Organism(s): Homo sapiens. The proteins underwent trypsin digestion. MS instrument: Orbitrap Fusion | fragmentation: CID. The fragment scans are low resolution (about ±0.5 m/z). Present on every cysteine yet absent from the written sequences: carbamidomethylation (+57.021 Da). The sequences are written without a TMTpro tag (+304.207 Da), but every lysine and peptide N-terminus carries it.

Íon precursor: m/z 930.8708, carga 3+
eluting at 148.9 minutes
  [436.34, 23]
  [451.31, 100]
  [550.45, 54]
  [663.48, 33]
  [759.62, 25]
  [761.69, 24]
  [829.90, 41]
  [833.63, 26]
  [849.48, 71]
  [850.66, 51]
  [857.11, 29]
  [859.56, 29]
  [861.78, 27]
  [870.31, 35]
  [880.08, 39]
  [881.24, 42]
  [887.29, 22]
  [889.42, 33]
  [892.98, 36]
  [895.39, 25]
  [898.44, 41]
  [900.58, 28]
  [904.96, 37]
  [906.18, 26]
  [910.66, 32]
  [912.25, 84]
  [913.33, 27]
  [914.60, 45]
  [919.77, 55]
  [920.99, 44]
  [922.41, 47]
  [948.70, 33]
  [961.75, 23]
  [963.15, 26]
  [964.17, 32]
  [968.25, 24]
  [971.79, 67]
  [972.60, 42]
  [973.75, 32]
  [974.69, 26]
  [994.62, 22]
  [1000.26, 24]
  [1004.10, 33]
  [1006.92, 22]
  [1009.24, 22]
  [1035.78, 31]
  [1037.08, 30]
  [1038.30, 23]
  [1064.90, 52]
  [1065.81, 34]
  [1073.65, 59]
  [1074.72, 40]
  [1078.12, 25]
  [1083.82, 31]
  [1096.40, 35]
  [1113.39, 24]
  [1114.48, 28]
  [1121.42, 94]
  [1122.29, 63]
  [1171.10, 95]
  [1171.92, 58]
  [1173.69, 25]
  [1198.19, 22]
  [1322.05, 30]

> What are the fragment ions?
451.31 y1, 550.45 y2, 663.48 y3, 849.48 y4, 948.70 y5, 761.69 y10(2+), 859.56 y12(2+), 436.34 b1, 759.62 b4, 1073.65 b7, 922.41 b14(2+), 971.79 b15(2+), 1064.90 b16(2+), 1121.42 b17(2+), 1171.10 b18(2+), 1074.72 b7 isotope

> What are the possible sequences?
MPLLSVQPVSNADWVWLVK (0.99)

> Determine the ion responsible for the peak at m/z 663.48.
Ion y3 is the peak at m/z 663.48: the last 3 residues (LVK), charge 1+.